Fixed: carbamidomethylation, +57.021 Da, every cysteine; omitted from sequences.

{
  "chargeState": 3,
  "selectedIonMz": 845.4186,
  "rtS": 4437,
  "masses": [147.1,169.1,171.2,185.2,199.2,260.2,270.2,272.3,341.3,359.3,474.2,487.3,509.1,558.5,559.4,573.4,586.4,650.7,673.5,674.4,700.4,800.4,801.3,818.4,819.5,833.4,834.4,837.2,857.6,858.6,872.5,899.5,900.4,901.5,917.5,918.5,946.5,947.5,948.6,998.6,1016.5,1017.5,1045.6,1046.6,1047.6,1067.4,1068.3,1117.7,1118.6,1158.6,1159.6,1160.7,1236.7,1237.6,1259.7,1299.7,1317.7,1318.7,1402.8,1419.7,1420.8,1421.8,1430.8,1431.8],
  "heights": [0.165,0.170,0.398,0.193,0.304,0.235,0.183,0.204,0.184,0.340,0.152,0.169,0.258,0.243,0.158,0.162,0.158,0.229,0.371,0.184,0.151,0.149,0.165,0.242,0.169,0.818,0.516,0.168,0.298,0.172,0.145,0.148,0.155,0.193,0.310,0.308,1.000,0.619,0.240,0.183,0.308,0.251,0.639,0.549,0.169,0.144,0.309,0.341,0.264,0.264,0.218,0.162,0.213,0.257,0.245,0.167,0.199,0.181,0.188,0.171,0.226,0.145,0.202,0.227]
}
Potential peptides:
* QLADGSMDVVVCTLVLCSVQSPR: 99%
PTMs: only the fixed ones; Monoisotopic mass: 2533.2339 Da; Precursor mass error: +0.0 ppm; Matched intensity: 47%; Backbone bonds with an ion: 14 of 22; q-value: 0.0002; Source protein: Thiol S-methyltransferase TMT1B (TMT1B, Q6UX53); Measured neutral mass: 2533.234 Da; Order not shown by the fragments: Q1-D8, P22-R23
Marked peaks:
| m/z | ion |
|---|---|
| 946.5 | y8 |
| 833.4 | y7 |
| 1045.6 | y9 |
| 947.5 | y8 isotope |
| 834.4 | y7 isotope |
| 673.5 | y6 |
| 359.3 | y3 |
| 917.5 | b9 |
| 1016.5 | b10 |
| 1158.6 | y10 |
| 1017.5 | b10 isotope |
| 1259.7 | y11 |
| 558.5 | b11++ |
| 818.4 | b8 |
| 1159.6 | y10 isotope |
| 272.3 | y2 |
| 674.4 | y6 isotope |
| 998.6 | b10-H2O |
| 1419.7 | y12 |
| 487.3 | y4 |
| 586.4 | y5 |
| 900.4 | b9-NH3 |
| 800.4 | b8-H2O |
| 899.5 | b9-H2O |

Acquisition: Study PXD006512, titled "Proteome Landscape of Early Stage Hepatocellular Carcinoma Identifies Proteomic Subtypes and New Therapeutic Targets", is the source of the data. Source species: Homo sapiens. The digestion used trypsin. Fragmentation was carried out by HCD, with Orbitrap Fusion as the instrument. Fragment tolerance: 0.5 m/z.